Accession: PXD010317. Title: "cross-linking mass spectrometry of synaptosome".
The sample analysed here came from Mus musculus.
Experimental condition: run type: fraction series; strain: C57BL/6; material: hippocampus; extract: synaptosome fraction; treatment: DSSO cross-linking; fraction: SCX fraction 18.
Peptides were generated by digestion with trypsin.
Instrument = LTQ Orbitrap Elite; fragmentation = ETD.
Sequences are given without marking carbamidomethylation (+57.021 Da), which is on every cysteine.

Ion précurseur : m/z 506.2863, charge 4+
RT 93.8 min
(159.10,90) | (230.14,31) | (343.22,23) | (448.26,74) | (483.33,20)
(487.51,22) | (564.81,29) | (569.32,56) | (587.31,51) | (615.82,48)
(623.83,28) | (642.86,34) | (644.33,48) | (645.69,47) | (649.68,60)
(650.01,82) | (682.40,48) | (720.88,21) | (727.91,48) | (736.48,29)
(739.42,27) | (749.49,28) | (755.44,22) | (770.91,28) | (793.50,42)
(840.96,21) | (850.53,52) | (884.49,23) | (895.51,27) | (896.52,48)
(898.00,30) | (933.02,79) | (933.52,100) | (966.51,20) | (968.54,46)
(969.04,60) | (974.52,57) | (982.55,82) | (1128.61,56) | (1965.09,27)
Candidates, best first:
- AAPLLRPGGYDRGLEPLAR	99%
Mods: none
Molecular formula: C90H148N28O25
Bond coverage: 12 of 18
Protein match: Spectrin beta chain (Sptbn4, Q8VIE5)
Organism: Mus musculus
Observed mass: 2021.116 Da
Order not shown by the fragments: A2-L5, R6-P7, Y10-D11, E15-P16
Ions assigned: z1 (159.10); z2 (230.14); z3 (343.22); z8++ (448.26); c5 (483.33); c11++ (564.81); z5 (569.32); z10++ (587.31); z11++ (615.82); c12++ (642.86); z12++ (644.33); z18+++ (645.69); z6 (682.40); c14++ (727.91); c7 (736.48); z7 (739.42); y7 (755.44); z14++ (770.91); c8 (793.50); c16++ (840.96); c9 (850.53); z8 (895.51); z8+H (896.52); c18++ (933.02); c18++ M+1 (933.52); c11 (1128.61)